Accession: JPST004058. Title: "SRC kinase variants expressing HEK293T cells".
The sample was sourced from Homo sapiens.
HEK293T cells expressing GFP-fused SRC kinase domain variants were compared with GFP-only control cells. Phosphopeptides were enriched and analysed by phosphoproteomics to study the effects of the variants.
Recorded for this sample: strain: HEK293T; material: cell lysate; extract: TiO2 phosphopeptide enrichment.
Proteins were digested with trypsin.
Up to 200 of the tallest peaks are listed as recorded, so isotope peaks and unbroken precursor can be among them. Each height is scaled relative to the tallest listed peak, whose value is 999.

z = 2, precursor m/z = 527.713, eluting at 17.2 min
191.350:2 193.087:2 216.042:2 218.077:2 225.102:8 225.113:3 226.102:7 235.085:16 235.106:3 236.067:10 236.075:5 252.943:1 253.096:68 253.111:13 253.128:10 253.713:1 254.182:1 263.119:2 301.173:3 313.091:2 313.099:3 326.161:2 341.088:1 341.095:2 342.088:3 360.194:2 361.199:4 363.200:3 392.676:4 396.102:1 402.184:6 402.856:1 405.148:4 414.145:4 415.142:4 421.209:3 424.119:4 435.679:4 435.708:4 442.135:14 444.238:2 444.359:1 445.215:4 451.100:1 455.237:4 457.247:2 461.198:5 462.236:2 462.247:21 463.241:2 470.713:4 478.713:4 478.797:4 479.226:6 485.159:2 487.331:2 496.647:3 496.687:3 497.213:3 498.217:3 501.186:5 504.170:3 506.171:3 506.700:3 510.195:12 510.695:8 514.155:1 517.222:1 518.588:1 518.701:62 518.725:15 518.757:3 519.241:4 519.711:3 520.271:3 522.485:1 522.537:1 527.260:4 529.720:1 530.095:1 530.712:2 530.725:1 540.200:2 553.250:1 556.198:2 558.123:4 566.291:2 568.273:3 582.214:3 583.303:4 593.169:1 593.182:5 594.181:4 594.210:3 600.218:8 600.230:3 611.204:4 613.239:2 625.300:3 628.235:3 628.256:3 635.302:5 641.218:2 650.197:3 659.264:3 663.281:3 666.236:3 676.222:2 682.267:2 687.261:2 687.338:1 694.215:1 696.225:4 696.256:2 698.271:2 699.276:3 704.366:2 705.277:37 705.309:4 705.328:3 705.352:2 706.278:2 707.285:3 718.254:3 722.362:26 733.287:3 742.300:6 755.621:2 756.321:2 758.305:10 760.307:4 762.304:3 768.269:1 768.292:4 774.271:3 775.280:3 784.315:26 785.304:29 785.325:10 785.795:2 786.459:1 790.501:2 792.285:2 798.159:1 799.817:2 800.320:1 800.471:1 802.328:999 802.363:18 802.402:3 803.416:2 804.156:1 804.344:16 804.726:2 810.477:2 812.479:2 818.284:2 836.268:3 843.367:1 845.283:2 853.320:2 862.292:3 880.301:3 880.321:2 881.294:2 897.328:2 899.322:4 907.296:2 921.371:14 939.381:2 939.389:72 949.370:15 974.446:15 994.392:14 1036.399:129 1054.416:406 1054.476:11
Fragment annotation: 361.199 (y2 +WR); 462.247 (y3 +T); 705.277 (y4 +Y(+79.97)); 802.328 (y5 +P); 939.389 (y6 +H); 253.096 (b2 +DH); 593.182 (b4 +PY(+79.97)); 880.301 (b6 +TW); 444.238 (y3-H2O); 687.261 (y4-H2O); 784.315 (y5-H2O); 785.304 (y5-NH3); 921.371 (y6-H2O); 461.198 (y6-H2O 2+); 235.085 (b2-H2O); 862.292 (b6-H2O); 518.701 (precursor-H2O 2+); 1054.416 (precursor); 341.088 (int(PY(+79.97))); 442.135 (int(PY(+79.97)T)); 216.042 (Y(ph) immonium); 594.181 (b4 isotope); 785.325 (y5-H2O isotope)
Ranked matches:
1. DHPY(+79.97)TWR (confidence 99%)
Formula: C45H60N13O15P; Calculated monoisotopic mass: 1053.4069 Da; Explained intensity: 72%; Bond coverage: 6 of 6; Precursor neutral mass: 1053.411 Da; Residues the ladder does not order: none